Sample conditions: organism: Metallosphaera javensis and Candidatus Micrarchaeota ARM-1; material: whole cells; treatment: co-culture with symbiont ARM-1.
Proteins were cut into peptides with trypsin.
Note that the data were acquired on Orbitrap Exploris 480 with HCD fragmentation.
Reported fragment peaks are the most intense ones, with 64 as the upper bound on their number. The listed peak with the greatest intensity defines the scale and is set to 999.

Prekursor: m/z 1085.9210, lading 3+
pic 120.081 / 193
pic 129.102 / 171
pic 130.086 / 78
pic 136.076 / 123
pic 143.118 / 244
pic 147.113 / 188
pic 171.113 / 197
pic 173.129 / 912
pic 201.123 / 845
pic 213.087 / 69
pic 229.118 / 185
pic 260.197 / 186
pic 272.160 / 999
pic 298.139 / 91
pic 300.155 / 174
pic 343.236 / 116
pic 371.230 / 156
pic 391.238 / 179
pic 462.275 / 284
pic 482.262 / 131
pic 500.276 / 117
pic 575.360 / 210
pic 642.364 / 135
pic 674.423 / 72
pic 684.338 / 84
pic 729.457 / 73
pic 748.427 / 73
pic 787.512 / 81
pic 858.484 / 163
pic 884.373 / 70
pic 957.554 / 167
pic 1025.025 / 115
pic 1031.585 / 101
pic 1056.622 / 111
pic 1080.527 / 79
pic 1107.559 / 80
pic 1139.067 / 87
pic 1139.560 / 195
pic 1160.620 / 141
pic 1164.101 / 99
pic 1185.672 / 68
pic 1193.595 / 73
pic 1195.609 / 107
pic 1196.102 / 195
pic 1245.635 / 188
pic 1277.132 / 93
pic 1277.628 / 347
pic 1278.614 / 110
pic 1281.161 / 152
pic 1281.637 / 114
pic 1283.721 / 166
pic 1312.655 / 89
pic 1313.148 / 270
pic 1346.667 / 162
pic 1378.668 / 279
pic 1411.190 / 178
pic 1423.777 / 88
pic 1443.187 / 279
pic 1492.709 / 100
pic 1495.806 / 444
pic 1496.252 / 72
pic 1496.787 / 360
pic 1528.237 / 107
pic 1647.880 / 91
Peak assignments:
147.113,y1 +K
729.457,y7
1283.721,y13
642.364,y13++
1495.806,y15 +PD
858.484,b8
957.554,b9 +V
1056.622,b10 +V
1185.672,b11 +E
1647.880,b15
129.102,y1-H2O
130.086,y1-NH3
120.081,F immonium
Peptide matches:
#1 KNIGNFAIVVESFLDIPDPEASAVALEIVGK: 0.90
Precursor mass error: -0.8 ppm
Observed mass: 3254.741 Da
Residues the ladder does not order: K1-I8, S12-D15, P17-D18, P19-V24, A25-G30